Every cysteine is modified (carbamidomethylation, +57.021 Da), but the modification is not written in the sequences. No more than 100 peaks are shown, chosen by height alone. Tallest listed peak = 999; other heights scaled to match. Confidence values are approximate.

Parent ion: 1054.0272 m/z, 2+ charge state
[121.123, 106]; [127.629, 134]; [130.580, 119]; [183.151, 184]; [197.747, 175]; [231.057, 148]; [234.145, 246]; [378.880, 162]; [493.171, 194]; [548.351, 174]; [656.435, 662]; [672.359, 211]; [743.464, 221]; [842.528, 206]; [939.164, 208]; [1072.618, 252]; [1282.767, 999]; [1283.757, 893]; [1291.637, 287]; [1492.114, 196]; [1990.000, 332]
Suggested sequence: SSSSSEMEPITEVSPILVSK
Match confidence: 0.90
Formula: C89H151N21O35S; Monoisotopic mass: 2106.0402 Da; Error: -0.2 ppm; Matched intensity: 42%; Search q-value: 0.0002; Measured neutral mass: 2106.040 Da
Assignments: 234.145 (y2+) | 656.435 (y6+) | 743.464 (y7+) | 842.528 (y8+) | 1072.618 (y10+) | 1282.767 (y12+)

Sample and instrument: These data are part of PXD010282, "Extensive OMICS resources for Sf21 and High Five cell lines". The study's record names Spodoptera frugiperda and Trichoplusia ni. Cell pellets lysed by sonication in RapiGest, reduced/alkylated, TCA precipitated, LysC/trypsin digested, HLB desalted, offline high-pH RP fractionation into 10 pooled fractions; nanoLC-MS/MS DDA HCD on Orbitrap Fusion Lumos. Recorded for this sample: strain: High Five; material: cells; extract: tryptic peptides, high pH reversed-phase prefractionated; method: MaxQuant Andromeda peak list, HCD FTMS. The digestion used trypsin. The software merged each recognised isotope cluster into one peak at charge 1.